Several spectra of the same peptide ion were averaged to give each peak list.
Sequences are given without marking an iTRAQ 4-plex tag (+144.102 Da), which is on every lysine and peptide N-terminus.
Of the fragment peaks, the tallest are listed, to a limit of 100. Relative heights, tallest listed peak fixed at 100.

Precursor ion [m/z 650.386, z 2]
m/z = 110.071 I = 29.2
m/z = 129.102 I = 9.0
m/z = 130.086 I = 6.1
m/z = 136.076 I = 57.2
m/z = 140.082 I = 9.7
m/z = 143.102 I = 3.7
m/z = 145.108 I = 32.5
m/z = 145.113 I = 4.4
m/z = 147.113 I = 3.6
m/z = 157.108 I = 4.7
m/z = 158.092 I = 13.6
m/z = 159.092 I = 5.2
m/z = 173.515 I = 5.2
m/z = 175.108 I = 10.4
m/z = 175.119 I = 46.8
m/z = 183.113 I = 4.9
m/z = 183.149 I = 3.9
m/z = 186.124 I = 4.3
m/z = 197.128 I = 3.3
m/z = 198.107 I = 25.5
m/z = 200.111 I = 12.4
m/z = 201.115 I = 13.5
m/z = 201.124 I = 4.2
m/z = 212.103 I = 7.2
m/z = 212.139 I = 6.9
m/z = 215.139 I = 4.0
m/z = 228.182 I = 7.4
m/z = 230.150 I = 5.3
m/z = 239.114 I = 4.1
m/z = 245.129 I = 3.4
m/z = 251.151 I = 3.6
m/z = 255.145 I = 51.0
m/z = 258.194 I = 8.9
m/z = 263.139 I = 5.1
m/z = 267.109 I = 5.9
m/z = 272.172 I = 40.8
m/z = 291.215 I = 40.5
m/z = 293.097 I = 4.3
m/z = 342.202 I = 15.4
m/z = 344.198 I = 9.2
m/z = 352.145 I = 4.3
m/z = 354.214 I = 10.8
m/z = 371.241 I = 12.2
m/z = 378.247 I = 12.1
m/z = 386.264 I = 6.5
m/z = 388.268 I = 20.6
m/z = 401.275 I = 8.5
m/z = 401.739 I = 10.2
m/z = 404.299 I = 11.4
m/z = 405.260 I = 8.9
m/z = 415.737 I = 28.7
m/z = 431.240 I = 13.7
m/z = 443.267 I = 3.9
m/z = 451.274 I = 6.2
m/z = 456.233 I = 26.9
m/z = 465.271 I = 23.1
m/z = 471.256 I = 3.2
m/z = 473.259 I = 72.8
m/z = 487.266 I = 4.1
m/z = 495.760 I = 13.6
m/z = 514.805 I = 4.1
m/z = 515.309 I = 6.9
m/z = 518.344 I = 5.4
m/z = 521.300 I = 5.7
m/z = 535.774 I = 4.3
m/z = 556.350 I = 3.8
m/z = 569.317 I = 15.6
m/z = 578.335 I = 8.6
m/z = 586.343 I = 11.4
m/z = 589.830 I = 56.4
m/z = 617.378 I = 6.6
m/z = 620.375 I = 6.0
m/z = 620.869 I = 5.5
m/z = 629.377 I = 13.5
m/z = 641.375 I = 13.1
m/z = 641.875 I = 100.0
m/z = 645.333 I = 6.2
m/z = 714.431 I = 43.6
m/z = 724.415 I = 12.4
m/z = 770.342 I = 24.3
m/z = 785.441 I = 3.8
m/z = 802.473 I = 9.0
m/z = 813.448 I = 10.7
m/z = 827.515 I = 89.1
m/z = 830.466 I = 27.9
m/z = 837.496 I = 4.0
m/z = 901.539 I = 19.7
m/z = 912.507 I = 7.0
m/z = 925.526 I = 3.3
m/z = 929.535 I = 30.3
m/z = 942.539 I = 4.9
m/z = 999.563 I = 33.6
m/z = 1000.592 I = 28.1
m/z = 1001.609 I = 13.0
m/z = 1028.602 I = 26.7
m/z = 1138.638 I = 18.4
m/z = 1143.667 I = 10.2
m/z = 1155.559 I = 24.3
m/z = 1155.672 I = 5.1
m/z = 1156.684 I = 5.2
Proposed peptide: RGDLPFVVPR (99%)
Chemical formula: C57[13C]3H98N17[15N]O14
Calculated monoisotopic mass: 1298.7581 Da
Matched intensity: 54%
What each peak is: 145.108 -> cleaved tag | 157.108 -> y1-H2O | 158.092 -> y1-NH3 | 175.119 -> y1 | 197.128 -> internal-VP | 245.129 -> internal-PF | 255.145 -> y2-NH3 | 272.172 -> y2 | 342.202 -> b5++ | 344.198 -> internal-PFV | 354.214 -> y3-NH3 | 371.241 -> y3 | 415.737 -> b6++ | 443.267 -> internal-PFVV | 456.233 -> b3-NH3 | 465.271 -> b7++ | 473.259 -> b3 | 514.805 -> b8++ | 569.317 -> b4-NH3 | 586.343 -> b4 | 617.378 -> y5 | 641.375 -> precursor-H2O++ | 641.875 -> precursor-NH3++ | 714.431 -> y6 | 802.473 -> a6 | 827.515 -> y7 | 830.466 -> b6 | 901.539 -> a7 | 912.507 -> b7-NH3 | 929.535 -> b7 | 942.539 -> y8 | 999.563 -> y9 | 1028.602 -> b8

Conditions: The sample derives from Plasmodium falciparum. MS/MS fragmentation: HCD.